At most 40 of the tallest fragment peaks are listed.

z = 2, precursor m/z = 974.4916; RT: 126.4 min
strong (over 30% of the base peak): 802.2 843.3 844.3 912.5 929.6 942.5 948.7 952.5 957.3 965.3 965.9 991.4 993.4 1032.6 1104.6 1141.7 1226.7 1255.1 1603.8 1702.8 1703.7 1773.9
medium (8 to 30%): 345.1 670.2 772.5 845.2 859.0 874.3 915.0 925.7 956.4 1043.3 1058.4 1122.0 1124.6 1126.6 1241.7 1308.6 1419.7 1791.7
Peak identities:
m/z 1702.8: b12
m/z 991.4: y8
m/z 957.3: b6
m/z 1603.8: y13
m/z 844.3: b5
m/z 1773.9: b13
m/z 965.3: parent-H2O 2+
m/z 1703.7: b12 isotope
m/z 1104.6: y9
m/z 1241.7: y10
m/z 1058.4: b7
m/z 845.2: b5 isotope
m/z 345.1: b1
m/z 772.5: y6-NH3
Proposed peptides:
1. [TMT6plex]-DTFNHLTTWLEDAR, 99%
Mods: a TMT 6/10/11-plex tag on the N-terminus | Formula: C84[13C]4H131N22[15N]O27 | Theoretical neutral mass: 1946.9689 Da | Precursor mass error: -0.1 ppm | Intensity explained: 42% | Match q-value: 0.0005 | Protein's organism: Homo sapiens | Precursor neutral mass: 1946.969 Da | Order not shown by the fragments: T2-N4, T8-D12

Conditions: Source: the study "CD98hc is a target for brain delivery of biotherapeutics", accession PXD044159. Organism of origin: Homo sapiens. Proteolysis: trypsin. Tandem mass spectra were obtained on Orbitrap Fusion by means of CID fragmentation. MS2 resolution: low (0.5 m/z tolerance).